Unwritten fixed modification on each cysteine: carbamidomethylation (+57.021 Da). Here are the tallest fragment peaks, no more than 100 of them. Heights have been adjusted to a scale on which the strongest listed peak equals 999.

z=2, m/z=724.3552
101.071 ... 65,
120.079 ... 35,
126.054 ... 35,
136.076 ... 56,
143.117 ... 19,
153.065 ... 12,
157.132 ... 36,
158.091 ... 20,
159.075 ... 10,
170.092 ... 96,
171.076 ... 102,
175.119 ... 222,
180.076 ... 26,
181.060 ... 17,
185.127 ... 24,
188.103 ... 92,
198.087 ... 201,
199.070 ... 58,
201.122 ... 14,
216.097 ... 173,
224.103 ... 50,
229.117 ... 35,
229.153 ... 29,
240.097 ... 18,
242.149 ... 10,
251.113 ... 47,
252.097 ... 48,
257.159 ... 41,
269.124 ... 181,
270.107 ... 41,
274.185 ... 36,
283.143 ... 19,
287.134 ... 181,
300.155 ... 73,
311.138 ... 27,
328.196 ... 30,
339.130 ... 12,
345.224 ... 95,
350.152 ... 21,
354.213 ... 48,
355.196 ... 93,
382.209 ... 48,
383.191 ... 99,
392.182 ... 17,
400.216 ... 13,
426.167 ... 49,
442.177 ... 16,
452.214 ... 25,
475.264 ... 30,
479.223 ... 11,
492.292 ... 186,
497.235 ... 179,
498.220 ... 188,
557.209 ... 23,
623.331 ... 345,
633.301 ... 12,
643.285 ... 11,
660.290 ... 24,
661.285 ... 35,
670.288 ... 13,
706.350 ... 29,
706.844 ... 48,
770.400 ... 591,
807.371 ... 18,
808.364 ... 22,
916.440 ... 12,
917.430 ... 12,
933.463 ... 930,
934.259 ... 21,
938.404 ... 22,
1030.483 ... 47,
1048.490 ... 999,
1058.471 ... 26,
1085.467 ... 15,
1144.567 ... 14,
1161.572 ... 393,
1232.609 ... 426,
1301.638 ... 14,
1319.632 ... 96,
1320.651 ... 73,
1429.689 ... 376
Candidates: {"QSALDYFMFAVR": "99%"}
Calculated mass: 1446.6966 Da
Bonds covered: 11 of 11
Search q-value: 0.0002
Observed mass: 1446.696 Da
Peak annotations: a1 = 101.071, immonium F = 120.079, immonium Y = 136.076, internal AL-CO = 157.132, y1-NH3 = 158.091, internal SA = 159.075, y1 = 175.119, internal AL = 185.127, a2 = 188.103, b2-H2O = 198.087, b2-NH3 = 199.070, internal LD-CO = 201.122, b2 = 216.097, internal LD = 229.117, y2-NH3 = 257.159, b3-H2O = 269.124, b3-NH3 = 270.107, y2 = 274.185, internal YF-CO = 283.143, b3 = 287.134, internal ALD = 300.155, internal YF = 311.138, y3-NH3 = 328.196, y3 = 345.224, internal MFA = 350.152, b4-H2O = 382.209, b4-NH3 = 383.191, internal LDY = 392.182, b4 = 400.216, internal DYF = 426.167, internal YFM = 442.177, y4-NH3 = 475.264, y4 = 492.292, b5-H2O = 497.235, b5-NH3 = 498.220, internal DYFM = 557.209, y5 = 623.331, b6-NH3 = 661.285, y6 = 770.400, b7-H2O = 807.371, y7-NH3 = 916.440, y7 = 933.463, b8-H2O = 938.404, y8-H2O = 1030.483, y8 = 1048.490, b9-H2O = 1085.467, y9 = 1161.572, y10 = 1232.609, y11-H2O = 1301.638, y11 = 1319.632

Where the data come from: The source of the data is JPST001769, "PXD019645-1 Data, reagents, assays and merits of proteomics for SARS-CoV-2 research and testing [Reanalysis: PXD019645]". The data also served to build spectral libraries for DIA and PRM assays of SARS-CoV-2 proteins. The digest was prepared with trypsin. Run on Orbitrap Fusion Lumos.